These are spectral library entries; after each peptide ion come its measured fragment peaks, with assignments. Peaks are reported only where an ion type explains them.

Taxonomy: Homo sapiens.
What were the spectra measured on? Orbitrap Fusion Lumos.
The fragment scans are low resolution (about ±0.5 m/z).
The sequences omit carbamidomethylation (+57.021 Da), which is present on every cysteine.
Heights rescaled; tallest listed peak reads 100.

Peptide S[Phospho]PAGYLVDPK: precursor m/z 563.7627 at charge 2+
129.17 (12)[y1-H2O]  136.22 (2)[imm(Y)]  147.17 (6)[y1]  167.12 (2)[b2-H3PO4]  226.17 (3)[y2-H2O]  238.15 (8)[b3-H3PO4]  244.24 (2)[y2]  480.43 (23)[y9²⁺]  515.00 (100)[precursor-H3PO4²⁺]  554.71 (8)[precursor-H2O²⁺]
791.49 (6)[y7]  792.53 (2)[y7 isotope]  882.50 (3)[b9-H3PO4]
Assignment confidence: 98%